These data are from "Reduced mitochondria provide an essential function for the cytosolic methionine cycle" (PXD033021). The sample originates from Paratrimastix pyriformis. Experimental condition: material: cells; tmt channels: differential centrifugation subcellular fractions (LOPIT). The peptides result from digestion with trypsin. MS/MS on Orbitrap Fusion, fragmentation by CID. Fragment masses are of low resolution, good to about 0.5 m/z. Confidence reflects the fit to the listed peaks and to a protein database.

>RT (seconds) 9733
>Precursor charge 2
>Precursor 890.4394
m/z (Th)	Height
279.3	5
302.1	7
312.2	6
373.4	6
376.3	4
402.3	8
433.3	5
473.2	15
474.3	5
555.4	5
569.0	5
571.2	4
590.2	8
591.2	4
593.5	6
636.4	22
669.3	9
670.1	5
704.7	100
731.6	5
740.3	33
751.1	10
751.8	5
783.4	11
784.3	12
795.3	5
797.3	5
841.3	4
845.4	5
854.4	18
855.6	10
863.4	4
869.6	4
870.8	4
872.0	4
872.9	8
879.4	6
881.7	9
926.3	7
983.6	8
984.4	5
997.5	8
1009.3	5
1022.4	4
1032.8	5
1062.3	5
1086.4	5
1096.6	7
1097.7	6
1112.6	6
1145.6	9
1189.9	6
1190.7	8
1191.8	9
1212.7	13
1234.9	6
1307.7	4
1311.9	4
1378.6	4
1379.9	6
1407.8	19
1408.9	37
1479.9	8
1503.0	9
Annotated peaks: y_3 +NLR (402.3), y_4 +A (473.2), y_5 +Y (636.4), y_6 +F (783.4), y_7 +A (854.4), y_8 +E (983.6), y_9 +L (1096.6), y_12 +PVD (1407.8), y_12++ (704.7), y_13++ +A (740.3), b_2 +DW (302.1), b_7 (797.3), b_9 +EA (997.5), b_11 +FY (1307.7), b_12 +A (1378.6), p-H2O++ (881.7), y_4 iso1 (474.3), y_7 iso1 (855.6), y_8 iso1 (984.4), y_9 iso1 (1097.7)
Leading candidate: DWAPVDLEAFYANLR
Assignment confidence: 99%
PTMs: none | Molecular formula: C83H118N20O24 | Calculated monoisotopic mass: 1778.8628 Da | Precursor mass error: +0.8 ppm | Matched intensity: 50% | Cleavages seen: 9 of 14 | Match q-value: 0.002 | Protein's organism: Paratrimastix pyriformis | Order not fixed by the main ion series: D1-W2, P4-D6, N13-R15